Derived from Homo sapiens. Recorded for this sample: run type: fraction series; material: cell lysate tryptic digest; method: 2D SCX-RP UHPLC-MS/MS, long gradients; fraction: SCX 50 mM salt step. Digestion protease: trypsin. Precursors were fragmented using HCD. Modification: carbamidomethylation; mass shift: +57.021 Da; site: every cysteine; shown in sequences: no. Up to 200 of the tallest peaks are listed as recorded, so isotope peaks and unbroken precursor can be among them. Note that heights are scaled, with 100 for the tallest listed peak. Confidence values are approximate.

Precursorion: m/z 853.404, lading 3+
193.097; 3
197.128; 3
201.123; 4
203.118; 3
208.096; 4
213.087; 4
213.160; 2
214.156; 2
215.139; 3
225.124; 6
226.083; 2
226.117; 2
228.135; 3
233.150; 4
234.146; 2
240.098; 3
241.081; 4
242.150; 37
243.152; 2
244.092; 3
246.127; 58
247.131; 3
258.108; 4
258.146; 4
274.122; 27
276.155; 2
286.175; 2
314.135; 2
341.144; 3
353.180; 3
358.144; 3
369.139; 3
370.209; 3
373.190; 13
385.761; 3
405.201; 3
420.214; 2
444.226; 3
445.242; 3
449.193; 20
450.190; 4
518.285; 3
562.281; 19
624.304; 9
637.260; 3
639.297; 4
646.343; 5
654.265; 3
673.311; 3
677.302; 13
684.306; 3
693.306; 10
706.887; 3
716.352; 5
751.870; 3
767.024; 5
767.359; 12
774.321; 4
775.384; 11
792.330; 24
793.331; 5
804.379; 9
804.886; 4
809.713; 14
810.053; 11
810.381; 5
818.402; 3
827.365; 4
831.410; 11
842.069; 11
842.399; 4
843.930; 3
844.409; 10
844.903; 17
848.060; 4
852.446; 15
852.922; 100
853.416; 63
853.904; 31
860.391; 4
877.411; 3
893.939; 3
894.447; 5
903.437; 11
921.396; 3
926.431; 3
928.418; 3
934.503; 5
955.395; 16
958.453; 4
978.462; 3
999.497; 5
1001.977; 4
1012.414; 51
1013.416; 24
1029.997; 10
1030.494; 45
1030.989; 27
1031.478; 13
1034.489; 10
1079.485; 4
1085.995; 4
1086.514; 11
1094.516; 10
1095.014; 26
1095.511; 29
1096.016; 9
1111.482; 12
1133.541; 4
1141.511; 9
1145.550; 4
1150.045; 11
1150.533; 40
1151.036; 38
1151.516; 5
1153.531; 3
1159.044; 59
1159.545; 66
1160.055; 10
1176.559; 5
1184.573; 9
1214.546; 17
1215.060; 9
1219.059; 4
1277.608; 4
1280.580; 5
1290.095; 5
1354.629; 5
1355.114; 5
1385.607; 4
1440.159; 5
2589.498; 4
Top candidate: LQQEGSENERIEELQEQLEQ(deam)K (confidence 90%)
Bonds covered: 13 of 20; Source protein: Protein Hook homolog 1 (HOOK1, Q9UJC3); Protein positions: 479-499; Taxon: Homo sapiens; Order not fixed by the main ion series: L1-Q2, N8-E12, E13-L14, Q20-K21
Annotated peaks:
- y19^2 isotope, 1159.545
- prec^3, 853.416
- y19^2, 1159.044
- y17^2, 1030.494
- y19-NH3^2, 1150.533
- y19-NH3^2 isotope, 1151.036
- b2, 242.150
- y18^2 isotope, 1095.511
- y17^2 isotope, 1030.989
- y18^2, 1095.014
- y20-NH3^2, 1214.546
- y6, 775.384
- y7, 903.437
- y19-H2O^2, 1150.045
- y18-NH3^2, 1086.514
- y19^2 2nd isotope, 1160.055
- y18^2 2nd isotope, 1096.016
- b2-NH3, 225.124
- y5, 646.343
- y14^2 isotope, 894.447
- y8-NH3, 999.497
- y16^2, 1001.977
- y15^2, 958.453
- y2-H2O, 258.146
- b19-NH3^2, 1133.541
- y9, 1145.550
- y18-H2O^2, 1085.995
- b10-H2O, 1153.531
- y3, 405.201
- y14^2, 893.939
- y4, 518.285
- b3-NH3, 353.180
- b3, 370.209
- a2, 214.156
- y2, 276.155
- b2 isotope, 243.152